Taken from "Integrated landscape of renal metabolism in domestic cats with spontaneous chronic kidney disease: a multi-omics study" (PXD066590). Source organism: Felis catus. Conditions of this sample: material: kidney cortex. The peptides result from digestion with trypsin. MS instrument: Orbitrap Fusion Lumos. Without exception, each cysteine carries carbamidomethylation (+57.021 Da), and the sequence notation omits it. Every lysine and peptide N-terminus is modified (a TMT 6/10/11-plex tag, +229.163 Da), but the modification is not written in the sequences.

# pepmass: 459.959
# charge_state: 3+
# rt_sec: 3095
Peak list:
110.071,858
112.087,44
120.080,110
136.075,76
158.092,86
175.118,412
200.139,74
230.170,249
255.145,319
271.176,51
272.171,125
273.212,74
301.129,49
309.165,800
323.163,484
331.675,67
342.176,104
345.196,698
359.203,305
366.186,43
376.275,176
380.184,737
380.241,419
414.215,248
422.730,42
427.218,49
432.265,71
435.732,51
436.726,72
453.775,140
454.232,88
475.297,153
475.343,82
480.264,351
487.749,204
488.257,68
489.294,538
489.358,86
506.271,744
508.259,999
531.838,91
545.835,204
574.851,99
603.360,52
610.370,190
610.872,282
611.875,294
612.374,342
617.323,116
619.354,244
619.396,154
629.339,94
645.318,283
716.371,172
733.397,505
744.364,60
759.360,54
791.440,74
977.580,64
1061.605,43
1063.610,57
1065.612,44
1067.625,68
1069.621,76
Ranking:
1. KGDFAIIR (secure)
Calculated monoisotopic mass: 1376.8546 Da; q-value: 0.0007; Protein's organism: Felis catus; Neutral mass: 1376.855 Da
Labelled peaks:
175.12	y1
619.40	y5
791.44	y7
380.24	b3++
453.78	b4++
977.58	b5
489.29	b5++
545.84	b6++
158.09	y1-NH3
271.18	y2-NH3
359.20	y6-NH3++
112.09	imm. R-NH3
120.08	imm. F
230.17	intact tag